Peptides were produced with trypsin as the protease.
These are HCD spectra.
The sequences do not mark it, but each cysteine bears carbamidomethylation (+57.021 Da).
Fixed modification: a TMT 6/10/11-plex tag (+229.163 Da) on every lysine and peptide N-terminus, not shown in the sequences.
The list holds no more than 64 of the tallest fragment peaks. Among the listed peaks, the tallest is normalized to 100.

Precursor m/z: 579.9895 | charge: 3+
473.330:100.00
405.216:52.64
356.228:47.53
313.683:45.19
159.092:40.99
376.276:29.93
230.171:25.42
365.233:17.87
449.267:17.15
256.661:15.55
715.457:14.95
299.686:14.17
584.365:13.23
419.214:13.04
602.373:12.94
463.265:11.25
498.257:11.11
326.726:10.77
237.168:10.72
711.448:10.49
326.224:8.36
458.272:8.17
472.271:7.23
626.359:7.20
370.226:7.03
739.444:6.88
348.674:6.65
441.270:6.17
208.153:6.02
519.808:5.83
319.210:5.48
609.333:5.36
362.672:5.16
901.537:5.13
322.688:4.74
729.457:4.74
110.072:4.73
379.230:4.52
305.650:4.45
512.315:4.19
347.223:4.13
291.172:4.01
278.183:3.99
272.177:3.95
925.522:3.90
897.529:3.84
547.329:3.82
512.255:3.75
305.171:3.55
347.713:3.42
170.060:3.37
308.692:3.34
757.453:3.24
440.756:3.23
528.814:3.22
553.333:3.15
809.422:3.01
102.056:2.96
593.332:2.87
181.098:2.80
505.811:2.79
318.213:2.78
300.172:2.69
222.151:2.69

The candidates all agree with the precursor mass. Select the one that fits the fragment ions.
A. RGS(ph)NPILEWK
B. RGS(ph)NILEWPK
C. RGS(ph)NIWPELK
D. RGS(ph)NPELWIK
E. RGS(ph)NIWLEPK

E, RGS(ph)NIWLEPK.

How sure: 99%
Peaks accounted for:
- 102.056: imm. E
- 159.092: imm. W
- 222.151: b2^2
- 230.171: cleaved tag
- 237.168: y2^2
- 256.661: b3-H3PO4^2
- 272.177: internal IW-CO
- 300.172: internal IW
- 305.650: b3^2
- 313.683: b4-H3PO4^2
- 362.672: b4^2
- 370.226: b5-H3PO4^2
- 376.276: y1
- 419.214: b5^2
- 463.265: b6-H3PO4^2
- 473.330: y2
- 512.255: b6^2
- 512.315: b3-H3PO4
- 519.808: b7-H3PO4^2
- 547.329: prec-H3PO4^3
- 584.365: y3-H2O
- 602.373: y3
- 626.359: b4-H3PO4
- 715.457: y4
- 739.444: b5-H3PO4
- 901.537: y5
- 925.522: b6-H3PO4